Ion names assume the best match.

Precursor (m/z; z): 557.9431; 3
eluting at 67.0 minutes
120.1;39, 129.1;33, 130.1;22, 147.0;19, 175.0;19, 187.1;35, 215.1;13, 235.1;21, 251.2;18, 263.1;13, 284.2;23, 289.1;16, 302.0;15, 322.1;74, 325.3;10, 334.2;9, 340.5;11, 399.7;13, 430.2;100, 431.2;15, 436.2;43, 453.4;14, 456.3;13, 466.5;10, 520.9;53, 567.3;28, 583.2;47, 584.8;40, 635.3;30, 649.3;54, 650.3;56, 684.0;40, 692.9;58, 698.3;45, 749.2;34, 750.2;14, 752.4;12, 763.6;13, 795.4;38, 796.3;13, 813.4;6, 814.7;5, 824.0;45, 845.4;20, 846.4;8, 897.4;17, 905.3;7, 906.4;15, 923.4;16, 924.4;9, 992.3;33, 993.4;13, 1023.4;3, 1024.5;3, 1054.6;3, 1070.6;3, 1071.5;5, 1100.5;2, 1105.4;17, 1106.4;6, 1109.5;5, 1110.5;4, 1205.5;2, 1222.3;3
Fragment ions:
120.1 → F immonium
129.1 → y1-H2O+
147.0 → y1+
175.0 → b1+
284.2 → y5++
322.1 → b2+
430.2 → y4+
431.2 → y4+ isotope
453.4 → y8-H2O++
567.3 → y5+
650.3 → b5+
749.2 → b6+ or y13++
763.6 → b13++
795.4 → y7+
796.3 → y7+ isotope
905.3 → y8-H2O+
906.4 → y8-NH3+
923.4 → y8+
924.4 → y8+ isotope
992.3 → b8+
993.4 → b8+ isotope
1105.4 → b9+
1106.4 → b9+ isotope
1109.5 → y10+
1110.5 → y10+ isotope
1205.5 → y11-NH3+
Candidate: [+43.0058]-MFQLSVQDIHPGEK
Est. probability: 0.90
Also possible: none
Mods: carbamylation on the N-terminus; Chemical formula: C73H114N20O23S; Explained intensity: 45%; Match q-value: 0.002; Measured neutral mass: 1670.807 Da

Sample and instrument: The proteins were cleaved with trypsin. Instrument = Orbitrap Fusion; fragmentation = HCD. MS2 resolution: low (0.5 m/z tolerance).